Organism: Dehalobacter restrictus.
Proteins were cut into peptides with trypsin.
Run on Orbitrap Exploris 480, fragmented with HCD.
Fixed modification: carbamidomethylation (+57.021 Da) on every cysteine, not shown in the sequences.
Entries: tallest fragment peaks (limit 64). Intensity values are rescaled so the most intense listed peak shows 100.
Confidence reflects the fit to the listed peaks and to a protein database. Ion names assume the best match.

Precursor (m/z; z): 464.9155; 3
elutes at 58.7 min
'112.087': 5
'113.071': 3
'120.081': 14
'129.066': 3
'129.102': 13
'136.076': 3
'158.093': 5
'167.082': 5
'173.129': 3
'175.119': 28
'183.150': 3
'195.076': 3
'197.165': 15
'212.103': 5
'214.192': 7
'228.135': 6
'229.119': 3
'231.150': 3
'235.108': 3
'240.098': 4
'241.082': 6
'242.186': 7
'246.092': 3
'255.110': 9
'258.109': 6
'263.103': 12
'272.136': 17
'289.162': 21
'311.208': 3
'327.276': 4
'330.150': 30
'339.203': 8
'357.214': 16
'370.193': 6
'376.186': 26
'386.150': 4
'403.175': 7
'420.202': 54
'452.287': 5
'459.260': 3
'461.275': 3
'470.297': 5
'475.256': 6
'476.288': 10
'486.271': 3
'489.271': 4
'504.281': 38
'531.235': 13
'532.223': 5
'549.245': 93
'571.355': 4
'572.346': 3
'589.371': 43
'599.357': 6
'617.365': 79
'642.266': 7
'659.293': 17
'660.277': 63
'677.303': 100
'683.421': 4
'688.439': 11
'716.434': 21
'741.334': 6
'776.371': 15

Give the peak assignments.
112.09 (imm. R-NH3) | 120.08 (imm. F) | 158.09 (y1-NH3) | 175.12 (y1) | 214.19 (a2) | 228.14 (internal VQ) | 229.12 (internal LD) | 235.11 (internal DF-CO) | 240.10 (internal QE-H2O) | 242.19 (b2) | 246.09 (internal MN) | 258.11 (internal QE) | 263.10 (internal DF) | 272.14 (y2-NH3) | 289.16 (y2) | 330.15 (y5-H2O 2+) | 339.20 (b3-H2O) | 357.21 (b3) | 376.19 (internal LDF) | 403.18 (y3-NH3) | 420.20 (y3) | 475.26 (internal DFLV) | 476.29 (a4) | 486.27 (b4-H2O) | 489.27 (internal LDFL) | 504.28 (b4) | 531.24 (y4-H2O) | 532.22 (y4-NH3) | 549.25 (y4) | 589.37 (a5) | 599.36 (b5-H2O) | 617.37 (b5) | 659.29 (y5-H2O) | 660.28 (y5-NH3) | 677.30 (y5) | 688.44 (a6) | 716.43 (b6) | 776.37 (y6)

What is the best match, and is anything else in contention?
KLDFLVQEMNR
Confidence: 0.99

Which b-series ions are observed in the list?
b2, b3, b4, b5 and b6.

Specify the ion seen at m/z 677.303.
It is y5 at m/z 677.303: the last 5 residues (QEMNR), charge 1+.

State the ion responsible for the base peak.
At m/z 677.303: y5, corresponding to the last 5 residues (QEMNR), charge 1+.